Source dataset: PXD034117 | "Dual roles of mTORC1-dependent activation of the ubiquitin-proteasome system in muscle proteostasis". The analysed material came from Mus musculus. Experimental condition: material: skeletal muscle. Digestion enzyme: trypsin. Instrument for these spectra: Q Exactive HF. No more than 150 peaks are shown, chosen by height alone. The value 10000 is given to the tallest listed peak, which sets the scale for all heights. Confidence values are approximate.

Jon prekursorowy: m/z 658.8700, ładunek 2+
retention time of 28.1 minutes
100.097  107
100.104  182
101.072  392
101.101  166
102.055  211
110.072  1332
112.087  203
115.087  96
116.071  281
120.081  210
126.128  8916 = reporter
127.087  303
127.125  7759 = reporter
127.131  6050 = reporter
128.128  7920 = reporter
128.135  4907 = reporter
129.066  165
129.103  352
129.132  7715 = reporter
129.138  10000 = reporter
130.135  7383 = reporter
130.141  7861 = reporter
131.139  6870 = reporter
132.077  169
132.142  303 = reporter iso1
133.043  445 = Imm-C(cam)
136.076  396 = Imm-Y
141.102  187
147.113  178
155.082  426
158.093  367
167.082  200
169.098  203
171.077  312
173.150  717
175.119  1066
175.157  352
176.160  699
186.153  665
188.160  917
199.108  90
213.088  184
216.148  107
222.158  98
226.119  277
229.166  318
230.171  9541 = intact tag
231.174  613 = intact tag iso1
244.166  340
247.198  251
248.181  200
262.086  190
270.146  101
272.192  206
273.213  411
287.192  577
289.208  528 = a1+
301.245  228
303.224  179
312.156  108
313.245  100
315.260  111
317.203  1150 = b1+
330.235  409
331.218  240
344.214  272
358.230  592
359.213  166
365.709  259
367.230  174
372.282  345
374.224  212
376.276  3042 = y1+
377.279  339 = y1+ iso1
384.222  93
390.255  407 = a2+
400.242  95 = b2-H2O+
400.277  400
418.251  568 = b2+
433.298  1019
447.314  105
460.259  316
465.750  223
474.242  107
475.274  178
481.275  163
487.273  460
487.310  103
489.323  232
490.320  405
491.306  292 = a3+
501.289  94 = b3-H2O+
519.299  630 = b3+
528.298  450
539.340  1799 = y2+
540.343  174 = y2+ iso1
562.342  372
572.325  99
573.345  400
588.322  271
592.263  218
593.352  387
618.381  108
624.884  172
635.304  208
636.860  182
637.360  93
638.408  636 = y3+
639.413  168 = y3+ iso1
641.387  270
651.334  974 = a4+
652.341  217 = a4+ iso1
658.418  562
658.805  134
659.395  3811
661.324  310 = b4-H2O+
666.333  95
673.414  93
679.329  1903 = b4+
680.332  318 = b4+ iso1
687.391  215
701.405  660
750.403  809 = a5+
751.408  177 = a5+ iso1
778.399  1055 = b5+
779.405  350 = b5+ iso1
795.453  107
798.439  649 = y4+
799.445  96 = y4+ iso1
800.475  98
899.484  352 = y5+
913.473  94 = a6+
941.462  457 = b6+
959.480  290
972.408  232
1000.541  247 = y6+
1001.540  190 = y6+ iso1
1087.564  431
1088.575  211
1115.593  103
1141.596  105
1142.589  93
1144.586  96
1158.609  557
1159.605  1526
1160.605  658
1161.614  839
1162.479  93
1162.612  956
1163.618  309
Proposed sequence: (tmt)-STTC(cam)VYK(tmt) (almost certain)
Formula: C52[13C]8H99N11[15N]2O17S
Calculated mass: 1315.7212 Da
Explained intensity: 74%
Protein: E3 ubiquitin-protein ligase RNF123 (Rnf123, Q5XPI3)
Measured neutral mass: 1315.725 Da
Residues the ladder does not order: none